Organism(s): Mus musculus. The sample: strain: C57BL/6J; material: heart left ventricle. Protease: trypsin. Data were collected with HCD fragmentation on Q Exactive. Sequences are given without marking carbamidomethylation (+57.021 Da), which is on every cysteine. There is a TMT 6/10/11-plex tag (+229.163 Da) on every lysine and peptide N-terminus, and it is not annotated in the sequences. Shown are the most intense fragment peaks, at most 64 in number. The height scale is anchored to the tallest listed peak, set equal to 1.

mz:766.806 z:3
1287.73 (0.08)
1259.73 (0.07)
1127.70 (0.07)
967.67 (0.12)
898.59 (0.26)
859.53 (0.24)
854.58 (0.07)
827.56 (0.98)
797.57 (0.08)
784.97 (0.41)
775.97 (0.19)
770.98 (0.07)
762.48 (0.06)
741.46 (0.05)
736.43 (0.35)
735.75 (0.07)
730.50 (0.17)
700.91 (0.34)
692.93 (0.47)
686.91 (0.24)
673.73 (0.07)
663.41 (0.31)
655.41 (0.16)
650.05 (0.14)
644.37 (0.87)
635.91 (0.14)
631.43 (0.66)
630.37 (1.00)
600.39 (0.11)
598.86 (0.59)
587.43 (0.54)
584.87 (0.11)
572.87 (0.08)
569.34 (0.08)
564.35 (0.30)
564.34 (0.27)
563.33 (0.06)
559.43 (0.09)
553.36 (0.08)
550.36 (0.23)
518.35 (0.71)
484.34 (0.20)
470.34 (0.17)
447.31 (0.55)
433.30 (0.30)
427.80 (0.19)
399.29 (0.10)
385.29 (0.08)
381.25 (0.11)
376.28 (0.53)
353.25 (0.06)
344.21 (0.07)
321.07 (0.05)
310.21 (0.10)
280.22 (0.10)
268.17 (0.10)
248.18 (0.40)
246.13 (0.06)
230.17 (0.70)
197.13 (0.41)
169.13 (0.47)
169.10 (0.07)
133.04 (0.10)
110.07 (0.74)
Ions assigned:
* 133.04 = C(cam) immonium
* 169.10 = int. AP
* 169.13 = int. PV-CO
* 197.13 = int. PV
* 230.17 = cleaved tag
* 268.17 = int. PIG
* 310.21 = int. PVL
* 321.07 = int. CC
* 376.28 = y1
* 381.25 = int. PIGL
* 399.29 = b3^2+
* 427.80 = b4^2+
* 447.31 = y2
* 484.34 = b5^2+
* 518.35 = y3
* 559.43 = a1
* 564.35 = b6^2+
* 587.43 = b1
* 631.43 = y4
* 644.37 = b7^2+
* 700.91 = b8^2+
* 730.50 = y5
* 736.43 = b9^2+
* 797.57 = b3
* 827.56 = y6
* 854.58 = b4
* 898.59 = y7
* 967.67 = b5
* 1127.70 = b6
* 1259.73 = a7
* 1287.73 = b7
Ranked matches:
* KPIGLCCIAPVLAAK 99%
Modifications: only the fixed ones | Chemical formula: C96[13C]12H187N22[15N]3O24S2 | Explained intensity: 57% | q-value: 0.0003 | Species: Mus musculus | Neutral mass: 2297.396 Da